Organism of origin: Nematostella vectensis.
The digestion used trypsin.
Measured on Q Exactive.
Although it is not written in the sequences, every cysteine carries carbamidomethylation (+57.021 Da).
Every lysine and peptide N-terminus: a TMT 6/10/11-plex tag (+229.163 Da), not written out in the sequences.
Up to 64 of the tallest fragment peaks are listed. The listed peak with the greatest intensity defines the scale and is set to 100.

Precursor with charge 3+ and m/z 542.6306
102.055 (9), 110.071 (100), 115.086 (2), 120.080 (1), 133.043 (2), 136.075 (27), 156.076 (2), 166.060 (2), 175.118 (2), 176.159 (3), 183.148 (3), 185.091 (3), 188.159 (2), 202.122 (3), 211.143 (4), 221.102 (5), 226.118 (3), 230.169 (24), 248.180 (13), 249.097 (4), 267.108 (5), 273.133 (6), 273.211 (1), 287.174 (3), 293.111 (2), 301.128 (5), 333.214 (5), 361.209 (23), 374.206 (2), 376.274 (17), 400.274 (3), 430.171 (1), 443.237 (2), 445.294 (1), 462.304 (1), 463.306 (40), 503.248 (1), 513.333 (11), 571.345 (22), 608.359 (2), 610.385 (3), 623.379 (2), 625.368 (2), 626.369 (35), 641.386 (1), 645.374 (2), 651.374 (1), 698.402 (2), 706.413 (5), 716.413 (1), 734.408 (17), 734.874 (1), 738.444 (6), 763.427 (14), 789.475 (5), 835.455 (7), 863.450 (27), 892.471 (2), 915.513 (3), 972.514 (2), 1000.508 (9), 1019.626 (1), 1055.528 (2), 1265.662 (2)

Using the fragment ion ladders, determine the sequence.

Charge 3+ and m/z 542.6306 put the neutral mass of the precursor at 1624.870 Da.

y series read C-terminus first; origin at water plus a proton (19.018):
y1 376.274: +357.256 = K(+229.16)
y2 463.306: +87.032 = S
y3 626.369: +163.063 = Y
y4 763.427: +137.058 = H
y5 892.471: +129.044 = E
y6 1055.528: +163.057 = Y
y8 1265.662: +210.134 = a gap that fits L/I + P (order open)
From the last y ion to the intact peptide (MH+): 360.22 = M with the terminal +229.16

The b series is read from the N-terminus and starts from a proton (1.007):
b1 361.209: +360.202 = M with the terminal +229.16
b3 571.345: +210.136 = a gap that fits L/I + P (order open)
b4 734.408: +163.063 = Y
b5 863.450: +129.042 = E
b6 1000.508: +137.058 = H
Whole peptide (MH+, less water) minus the last b ion: 607.36 = residues not identified by this step

Sequence with mass gaps: M(210.136 Da)YEHYSK.

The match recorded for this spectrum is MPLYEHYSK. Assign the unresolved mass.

Gap 210.136 -> PL (210.137)
Calculated mass 1624.869 Da; observed 1624.870 Da.

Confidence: 99%
Fragment matches: 102.055 imm(E), 110.071 imm(H), 136.075 imm(Y), 183.148 int(PL-CO), 211.143 int(PL), 230.169 intact tag, 249.097 int(EH-H2O), 267.108 int(EH), 273.133 int(HY-CO), 293.111 int(YE), 301.128 int(HY), 333.214 a1, 361.209 b1, 374.206 int(PLY), 376.274 y1, 430.171 int(YEH), 445.294 y2-H2O, 463.306 y2, 503.248 int(PLYE), 571.345 b3, 608.359 y3-H2O, 626.369 y3, 706.413 a4, 734.408 b4, 763.427 y4, 835.455 a5, 863.450 b5, 892.471 y5, 972.514 a6, 1000.508 b6, 1055.528 y6, 1265.662 y8